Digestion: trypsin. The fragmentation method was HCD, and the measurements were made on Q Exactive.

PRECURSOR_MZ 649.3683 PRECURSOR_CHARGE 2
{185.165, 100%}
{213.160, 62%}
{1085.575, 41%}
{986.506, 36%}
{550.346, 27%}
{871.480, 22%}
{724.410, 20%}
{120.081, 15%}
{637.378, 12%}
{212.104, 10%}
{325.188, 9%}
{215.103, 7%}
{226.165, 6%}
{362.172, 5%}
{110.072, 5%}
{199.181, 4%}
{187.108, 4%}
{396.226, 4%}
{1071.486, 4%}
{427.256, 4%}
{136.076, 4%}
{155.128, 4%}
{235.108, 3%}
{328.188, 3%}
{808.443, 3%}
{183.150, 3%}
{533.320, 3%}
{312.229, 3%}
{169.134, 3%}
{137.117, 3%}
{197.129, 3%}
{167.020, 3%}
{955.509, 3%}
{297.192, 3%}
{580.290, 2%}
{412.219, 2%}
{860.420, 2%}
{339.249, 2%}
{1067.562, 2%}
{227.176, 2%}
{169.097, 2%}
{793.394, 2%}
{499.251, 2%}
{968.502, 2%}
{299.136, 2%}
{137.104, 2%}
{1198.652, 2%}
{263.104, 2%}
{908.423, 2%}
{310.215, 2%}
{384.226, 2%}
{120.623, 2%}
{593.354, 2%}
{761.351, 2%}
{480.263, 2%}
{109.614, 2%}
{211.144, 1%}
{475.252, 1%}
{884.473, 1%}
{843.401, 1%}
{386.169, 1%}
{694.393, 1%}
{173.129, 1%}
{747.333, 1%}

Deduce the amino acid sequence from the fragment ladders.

The precursor has m/z 649.3683 and charge 2+, which gives a neutral mass of 1296.722 Da.

y-ion ladder, read starting at the C-terminus, from H2O plus a proton (19.018):
y1 155.128: +136.110 = K(+8.01)
y2 226.165: +71.037 = A
y3 339.249: +113.084 = L/I
y5 550.346: +211.097 = a gap that fits N + P (order open)
y6 637.378: +87.032 = S
y7 724.410: +87.032 = S
y8 871.480: +147.070 = F
y9 986.506: +115.026 = D
y10 1085.575: +99.069 = V
y11 1198.652: +113.077 = L/I
Taking the last y ion from MH+ leaves 99.08 = V

Beginning at a proton (1.007), read the b ions from the N-terminus:
b2 213.160: +212.153 = a gap that fits L/I + V (order open)
b3 312.229: +99.069 = V
b4 427.256: +115.027 = D

Reading, N- to C-terminus: VLVDFSS(211.097 Da)LAK[Label:13C(6)15N(2)] (unresolved stretches are given as masses). L = Leu or Ile.

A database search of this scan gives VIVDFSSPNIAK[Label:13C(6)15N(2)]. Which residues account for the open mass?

211.097 Da is PN, whose residues add up to 211.096.
Total: 1296.717 Da calculated, 1296.722 Da from the precursor.

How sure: very high, 99%
Identified fragments: 155.128 (y(1)); 226.165 (y(2)); 339.249 (y(3)); 550.346 (y(5)); 637.378 (y(6)); 724.410 (y(7)); 871.480 (y(8)); 986.506 (y(9)); 1085.575 (y(10)); 1198.652 (y(11)); 213.160 (b(2)); 312.229 (b(3)); 427.256 (b(4)); 137.117 (y(1)-H2O); 533.320 (y(5)-NH3); 968.502 (y(9)-H2O); 1067.562 (y(10)-H2O); 185.165 (a(2)); 187.108 (int VD-CO); 212.104 (int PN); 215.103 (int VD); 235.108 (int FS); 263.104 (int DF); 299.136 (int SPN); 325.188 (int PNI); 328.188 (int IVD); 362.172 (int VDF); 386.169 (int SSPN); 396.226 (int PNIA); 412.219 (int SPNI); 120.081 (Imm-F)